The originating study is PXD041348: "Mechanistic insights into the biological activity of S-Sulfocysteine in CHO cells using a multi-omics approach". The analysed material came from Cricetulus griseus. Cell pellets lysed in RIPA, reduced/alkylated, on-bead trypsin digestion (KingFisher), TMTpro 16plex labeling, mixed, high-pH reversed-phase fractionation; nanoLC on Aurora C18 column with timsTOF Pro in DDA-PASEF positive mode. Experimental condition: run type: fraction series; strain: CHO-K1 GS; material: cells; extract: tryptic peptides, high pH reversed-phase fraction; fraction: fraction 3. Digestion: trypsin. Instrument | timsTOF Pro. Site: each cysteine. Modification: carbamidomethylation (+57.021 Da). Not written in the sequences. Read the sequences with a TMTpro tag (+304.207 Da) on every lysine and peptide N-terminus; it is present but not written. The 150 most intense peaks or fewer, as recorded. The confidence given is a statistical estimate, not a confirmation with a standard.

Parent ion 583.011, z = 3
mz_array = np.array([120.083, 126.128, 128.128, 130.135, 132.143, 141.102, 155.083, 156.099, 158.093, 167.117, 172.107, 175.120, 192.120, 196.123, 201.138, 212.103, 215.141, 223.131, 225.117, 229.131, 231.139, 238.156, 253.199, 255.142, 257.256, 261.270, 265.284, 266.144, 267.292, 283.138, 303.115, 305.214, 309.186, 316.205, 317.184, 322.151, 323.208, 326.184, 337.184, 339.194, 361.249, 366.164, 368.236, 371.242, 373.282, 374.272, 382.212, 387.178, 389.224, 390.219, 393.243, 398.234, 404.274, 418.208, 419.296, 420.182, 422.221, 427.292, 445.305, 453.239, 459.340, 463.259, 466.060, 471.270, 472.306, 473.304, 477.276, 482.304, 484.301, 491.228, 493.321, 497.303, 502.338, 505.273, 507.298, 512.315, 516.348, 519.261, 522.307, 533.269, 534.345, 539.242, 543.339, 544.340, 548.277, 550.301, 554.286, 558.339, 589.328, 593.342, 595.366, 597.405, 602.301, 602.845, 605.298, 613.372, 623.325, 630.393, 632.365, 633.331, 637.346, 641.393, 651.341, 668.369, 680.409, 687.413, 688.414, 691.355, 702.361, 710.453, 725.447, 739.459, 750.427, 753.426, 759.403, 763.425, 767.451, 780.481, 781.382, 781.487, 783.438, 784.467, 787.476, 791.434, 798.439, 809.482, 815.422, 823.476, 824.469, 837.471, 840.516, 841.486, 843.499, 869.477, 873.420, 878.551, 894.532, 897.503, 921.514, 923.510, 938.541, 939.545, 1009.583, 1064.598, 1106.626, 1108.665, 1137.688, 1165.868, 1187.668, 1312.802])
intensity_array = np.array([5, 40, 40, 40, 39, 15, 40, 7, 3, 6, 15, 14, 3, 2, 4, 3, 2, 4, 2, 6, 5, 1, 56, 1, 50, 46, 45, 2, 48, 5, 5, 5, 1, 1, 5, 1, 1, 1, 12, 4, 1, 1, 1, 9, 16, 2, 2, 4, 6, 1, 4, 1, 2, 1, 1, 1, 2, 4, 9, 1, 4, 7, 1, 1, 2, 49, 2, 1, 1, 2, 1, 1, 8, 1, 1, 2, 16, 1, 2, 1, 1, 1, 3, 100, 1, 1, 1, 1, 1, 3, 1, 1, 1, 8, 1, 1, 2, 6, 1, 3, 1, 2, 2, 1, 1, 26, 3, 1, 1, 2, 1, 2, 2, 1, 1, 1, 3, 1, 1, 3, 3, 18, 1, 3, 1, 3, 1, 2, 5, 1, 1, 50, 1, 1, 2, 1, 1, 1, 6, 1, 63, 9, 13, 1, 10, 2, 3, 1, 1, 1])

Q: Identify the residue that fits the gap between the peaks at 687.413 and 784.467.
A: The difference is 97.054, which corresponds to proline (P), residue mass 97.053.

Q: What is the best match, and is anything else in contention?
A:
* PAAPPAPGPGQLTLR | 99%

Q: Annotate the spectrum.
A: 126.128 reporter | 128.128 reporter | 130.135 reporter | 132.143 reporter | 155.083 int. PG | 158.093 y1-NH3 | 175.120 y1 | 212.103 int. GPG | 215.141 int. LT | 283.138 int. PGQ | 305.214 tag ion | 337.184 int. AAPP | 371.242 y3-H2O | 374.272 a1 | 445.305 a2 | 473.304 b2 | 502.338 y4 | 516.348 a3 | 544.340 b3 | 550.301 int. PGPGQL | 593.342 y12-H2O++ | 613.372 y5-NH3 | 630.393 y5 | 641.393 b4 | 687.413 y6 | 688.414 y6 isotope | 781.487 a6 | 784.467 y7 | 809.482 b6 | 823.476 y8-H2O | 824.469 y8-NH3 | 841.486 y8 | 921.514 y9-NH3 | 938.541 y9 | 939.545 y9 isotope | 1009.583 y10 | 1106.626 y11

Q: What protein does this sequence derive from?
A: Synaptic vesicle membrane protein VAT-1 homolog (A0A8C2LCW7), residues 81 to 95 (not unique: other genes encoding it, 1).